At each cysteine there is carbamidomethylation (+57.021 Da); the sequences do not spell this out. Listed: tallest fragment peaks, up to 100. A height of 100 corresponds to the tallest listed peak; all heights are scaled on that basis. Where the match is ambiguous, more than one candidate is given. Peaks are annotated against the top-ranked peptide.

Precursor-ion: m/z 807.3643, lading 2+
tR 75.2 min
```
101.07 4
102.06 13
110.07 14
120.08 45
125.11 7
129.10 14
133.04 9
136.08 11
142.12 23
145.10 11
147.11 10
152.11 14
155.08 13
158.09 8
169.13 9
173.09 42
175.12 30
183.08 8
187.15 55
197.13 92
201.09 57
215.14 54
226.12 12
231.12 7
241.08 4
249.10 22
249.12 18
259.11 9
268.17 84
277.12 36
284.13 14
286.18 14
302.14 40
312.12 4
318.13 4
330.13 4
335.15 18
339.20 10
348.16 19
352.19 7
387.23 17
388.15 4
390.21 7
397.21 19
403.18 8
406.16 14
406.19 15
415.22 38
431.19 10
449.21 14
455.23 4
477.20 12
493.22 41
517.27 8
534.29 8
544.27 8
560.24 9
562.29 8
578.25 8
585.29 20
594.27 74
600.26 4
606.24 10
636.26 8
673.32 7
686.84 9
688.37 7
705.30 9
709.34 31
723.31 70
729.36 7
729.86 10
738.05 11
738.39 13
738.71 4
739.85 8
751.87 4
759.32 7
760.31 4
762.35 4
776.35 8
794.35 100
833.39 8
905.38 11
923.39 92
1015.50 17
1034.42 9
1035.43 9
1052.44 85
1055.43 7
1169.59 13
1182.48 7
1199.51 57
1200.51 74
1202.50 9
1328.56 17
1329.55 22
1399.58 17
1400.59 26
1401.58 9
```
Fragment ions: {"175.12": "y1+", "335.15": "y2+", "406.19": "y3+", "493.22": "y4+", "594.27": "y5+", "723.31": "y6+", "794.35": "y7+", "923.39": "y8+", "1052.44": "y9+", "1199.51": "y10+", "600.26": "y10++", "1328.56": "y11+", "1399.58": "y12+", "215.14": "b2+", "286.18": "b3+", "415.22": "b4+", "562.29": "b5+", "158.09": "y1-NH3+", "318.13": "y2-NH3+", "705.30": "y6-H2O+", "776.35": "y7-H2O+", "905.38": "y8-H2O+", "1034.42": "y9-H2O+", "1182.48": "y10-NH3+", "197.13": "b2-H2O+", "268.17": "b3-H2O+", "397.21": "b4-H2O+", "673.32": "b6-H2O+", "187.15": "a2+", "387.23": "a4+", "534.29": "a5+", "145.10": "internal TA-CO", "155.08": "internal TA-H2O", "173.09": "internal TA", "183.08": "internal AE-H2O", "201.09": "internal AE", "249.12": "internal EF-CO", "259.11": "internal EF-H2O", "277.12": "internal EF", "284.13": "internal TAE-H2O", "302.14": "internal TAE", "312.12": "internal EEA-H2O", "330.13": "internal EEA", "348.16": "internal AEF", "388.15": "internal EFE-H2O", "406.16": "internal EFE", "449.21": "internal TAEF", "477.20": "internal AEFE", "102.06": "Imm-E", "120.08": "Imm-F", "133.04": "Imm-C(cam)", "1035.43": "y9-H2O+ 13C", "1200.51": "y10+ 13C", "1329.55": "y11+ 13C", "1400.59": "y12+ 13C"}
Assignment: LTAEFEEAQ[Deamidated]TSACR
Certainty: 99%
PTMs: deamidation on Q9; Molecular formula: C66H104N18O27S; Matched intensity: 78%; From protein: Ribosome-binding protein 1 (RRBP1, Q9P2E9); Location: 1311-1324; Precursor neutral mass: 1612.714 Da

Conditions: In terms of species, the sample is from Homo sapiens. Sample conditions: method: Q Exactive, LC-MS/MS. Digested with trypsin. Precursor fragmentation: HCD.